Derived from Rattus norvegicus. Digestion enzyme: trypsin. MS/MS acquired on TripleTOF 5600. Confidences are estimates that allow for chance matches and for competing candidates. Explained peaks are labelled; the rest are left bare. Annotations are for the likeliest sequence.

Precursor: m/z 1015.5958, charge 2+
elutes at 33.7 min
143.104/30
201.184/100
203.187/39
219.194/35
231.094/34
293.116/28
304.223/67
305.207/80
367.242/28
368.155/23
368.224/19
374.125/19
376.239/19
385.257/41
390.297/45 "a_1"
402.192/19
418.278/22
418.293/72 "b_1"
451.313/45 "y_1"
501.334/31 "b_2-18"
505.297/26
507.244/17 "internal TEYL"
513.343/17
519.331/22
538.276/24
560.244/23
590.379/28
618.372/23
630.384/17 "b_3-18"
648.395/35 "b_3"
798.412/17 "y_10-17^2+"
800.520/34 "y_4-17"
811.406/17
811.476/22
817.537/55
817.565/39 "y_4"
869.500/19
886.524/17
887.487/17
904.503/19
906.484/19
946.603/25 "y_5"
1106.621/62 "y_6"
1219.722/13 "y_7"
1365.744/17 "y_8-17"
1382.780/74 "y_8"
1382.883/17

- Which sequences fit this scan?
  [iTRAQ8plex]-ITEYLC[Carbamidomethyl]EPLRK[iTRAQ8plex], very high

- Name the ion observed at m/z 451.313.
  The annotation at m/z 451.313 is y_1, which stands for the last residue (K), charge 1+.